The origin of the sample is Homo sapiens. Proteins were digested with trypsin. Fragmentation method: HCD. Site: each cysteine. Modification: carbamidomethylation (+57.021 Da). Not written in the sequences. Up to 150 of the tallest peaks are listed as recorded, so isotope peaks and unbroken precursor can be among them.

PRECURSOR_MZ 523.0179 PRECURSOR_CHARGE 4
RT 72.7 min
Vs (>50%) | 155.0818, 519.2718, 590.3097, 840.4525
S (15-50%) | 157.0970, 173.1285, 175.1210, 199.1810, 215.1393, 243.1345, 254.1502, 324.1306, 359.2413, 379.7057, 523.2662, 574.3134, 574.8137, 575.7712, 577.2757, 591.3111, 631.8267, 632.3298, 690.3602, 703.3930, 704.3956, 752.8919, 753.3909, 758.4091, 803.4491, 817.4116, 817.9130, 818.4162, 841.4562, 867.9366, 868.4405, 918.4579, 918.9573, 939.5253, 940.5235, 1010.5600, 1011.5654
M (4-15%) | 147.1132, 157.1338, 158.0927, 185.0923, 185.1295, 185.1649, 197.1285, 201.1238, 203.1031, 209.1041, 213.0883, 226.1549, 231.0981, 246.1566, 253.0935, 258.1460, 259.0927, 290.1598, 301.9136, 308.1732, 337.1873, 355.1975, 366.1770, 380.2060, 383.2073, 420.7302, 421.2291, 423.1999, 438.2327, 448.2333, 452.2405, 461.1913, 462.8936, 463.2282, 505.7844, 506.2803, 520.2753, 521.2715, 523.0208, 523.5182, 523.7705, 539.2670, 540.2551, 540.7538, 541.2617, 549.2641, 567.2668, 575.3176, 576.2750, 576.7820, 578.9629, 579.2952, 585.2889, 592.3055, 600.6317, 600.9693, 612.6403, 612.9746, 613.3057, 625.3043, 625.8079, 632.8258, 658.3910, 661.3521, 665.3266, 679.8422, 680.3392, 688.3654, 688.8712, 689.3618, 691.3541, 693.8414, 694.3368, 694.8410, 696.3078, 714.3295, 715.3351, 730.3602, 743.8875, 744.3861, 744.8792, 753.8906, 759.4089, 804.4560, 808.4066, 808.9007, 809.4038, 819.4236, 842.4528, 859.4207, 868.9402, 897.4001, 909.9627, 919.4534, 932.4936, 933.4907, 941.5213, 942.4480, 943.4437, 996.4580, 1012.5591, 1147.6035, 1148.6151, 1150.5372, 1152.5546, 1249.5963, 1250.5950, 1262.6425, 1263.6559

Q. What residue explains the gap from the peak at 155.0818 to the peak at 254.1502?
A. Between the peaks lies a gap of 99.0684, matching valine (V), for which the residue mass is 99.0684.

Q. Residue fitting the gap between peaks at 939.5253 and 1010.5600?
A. The step is 71.0347; alanine (A) has residue mass 71.0371 and matches it.

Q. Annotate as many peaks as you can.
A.
590.31  y5
155.08  b2
519.27  y4
840.45  y7
703.39  y6
574.31  y10 2+
818.42  y14 2+ 13C2
175.12  y1
939.53  y8
591.31  y5 13C
1010.56  y9
631.83  y11 2+
841.46  y7 13C
215.14  EI-CO internal
254.15  b3
243.13  EI internal
817.91  y14 2+ 13C
575.77  b11 2+
753.39  y13 2+ 13C
868.44  y15 2+ 13C
918.96  y16 2+ 13C
574.81  y10 2+ 13C
867.94  y15 2+
704.40  y6 13C
752.89  y13 2+
918.46  y16 2+
817.41  y14 2+
940.52  y8 13C
1011.57  y9 13C
632.33  y11 2+ 13C
157.10  GV internal
359.24  y3
324.13  DHA internal
173.13  VT-CO internal
540.26  b10 2+
253.09  DH internal
688.87  y12 2+ 13C
337.19  b4-H2O
694.34  b13 2+ 13C
209.10  HA internal
420.73  y7 2+
185.09  TT-H2O internal
714.33  b7
520.28  y4 13C
688.37  y12 2+
201.12  VT internal
693.84  b13 2+
203.10  TT internal
868.94  y15 2+ 13C2
575.32  y10 2+ 13C2
1249.60  b12
919.45  y16 2+ 13C2
576.28  b11 2+ 13C
808.41  y14-H2O 2+
226.15  a3
505.78  y9 2+
461.19  TTEE internal
246.16  y2
258.15  GVT internal
355.20  b4
421.23  y7 2+ 13C
308.17  HAV internal
842.45  y7 13C2
231.10  TE internal
632.83  y11 2+ 13C2
743.89  y13-H2O 2+
744.39  y13-H2O 2+ 13C
462.89  b13 3+
613.31  y16 3+ 13C2
540.75  b10 2+ 13C
753.89  y13 2+ 13C2
157.13  LA-CO internal
423.20  DHAV internal
625.30  b12 2+
158.09  y1-NH3
1250.60  b12 13C
585.29  b6
523.02  precursor 4+
438.23  b5-H2O
259.09  EE internal
463.23  b13 3+ 13C
612.64  y16 3+
625.81  b12 2+ 13C
612.97  y16 3+ 13C
942.45  b9
715.34  b7 13C
579.30  y15 3+ 13C
1150.54  b11
383.21  y10 3+
213.09  TE-H2O internal
941.52  y8 13C2
576.78  b11 2+ 13C2
1263.66  y11 13C
1262.64  y11
859.42  y15-NH3 2+
694.84  b13 2+ 13C2
366.18  IDH internal
185.13  LA internal
943.44  b9 13C
578.96  y15 3+

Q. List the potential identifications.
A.
#1 PGVTTEEIDHAVHLACIAR, probability 99%

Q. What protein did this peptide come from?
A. Methionine aminopeptidase 1 (METAP1, P53582), residues 159 to 177.